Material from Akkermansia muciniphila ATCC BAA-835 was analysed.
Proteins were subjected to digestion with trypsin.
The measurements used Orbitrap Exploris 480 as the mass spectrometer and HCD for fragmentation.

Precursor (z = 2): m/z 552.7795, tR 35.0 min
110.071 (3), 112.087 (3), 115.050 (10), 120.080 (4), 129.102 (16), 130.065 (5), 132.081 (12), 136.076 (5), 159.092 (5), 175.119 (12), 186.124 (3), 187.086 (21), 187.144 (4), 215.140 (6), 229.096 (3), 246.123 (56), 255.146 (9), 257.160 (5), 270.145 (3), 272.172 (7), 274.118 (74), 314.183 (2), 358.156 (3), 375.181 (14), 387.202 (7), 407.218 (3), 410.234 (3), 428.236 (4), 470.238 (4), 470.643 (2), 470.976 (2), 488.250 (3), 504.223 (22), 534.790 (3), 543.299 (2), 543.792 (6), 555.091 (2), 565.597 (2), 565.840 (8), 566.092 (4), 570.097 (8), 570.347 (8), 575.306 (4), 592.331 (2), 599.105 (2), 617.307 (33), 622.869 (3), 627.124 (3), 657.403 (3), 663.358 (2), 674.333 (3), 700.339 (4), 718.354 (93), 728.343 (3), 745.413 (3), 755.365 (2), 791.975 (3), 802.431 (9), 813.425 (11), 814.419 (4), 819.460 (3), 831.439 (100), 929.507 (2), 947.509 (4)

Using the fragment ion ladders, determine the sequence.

Precursor at m/z 552.7795 and 2+, hence neutral mass 1103.544 Da.

Start at 19.018 (water plus a proton) and follow the y series from the C-terminus:
y1 175.119: +156.101 = R
y2 272.172: +97.053 = P
y3 375.181: +103.009 = C
y4 504.223: +129.042 = E
y5 617.307: +113.084 = L/I
y6 718.354: +101.047 = T
y7 831.439: +113.085 = L/I
What is left from the last y ion to MH+: 273.11 = a gap that may be S + W (this step gives no order)

In the b series, reading runs from the N-terminus and begins at a proton (1.007):
b2 274.118: +273.111 = a gap that may be S + W (this step gives no order)
b3 387.202: +113.084 = L/I
b4 488.250: +101.048 = T

From these steps alone: <273.111>LTLECPR. I and L are not distinguished.

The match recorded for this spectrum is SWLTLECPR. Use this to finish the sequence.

SW weighs 273.111, for the gap of 273.111.
Whole peptide: calculated 1103.543 Da, measured 1103.544.

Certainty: 99%
Peaks accounted for:
112.087,imm(R-NH3)
159.092,imm(W)
175.119,y1
187.144,internal LT-CO
215.140,internal LT
246.123,a2
255.146,y2-NH3
272.172,y2
274.118,b2
358.156,y3-NH3
375.181,y3
387.202,b3
407.218,y7-H2O++
470.238,b4-H2O
488.250,b4
504.223,y4
617.307,y5
700.339,y6-H2O
718.354,y6
813.425,y7-H2O
814.419,y7-NH3
831.439,y7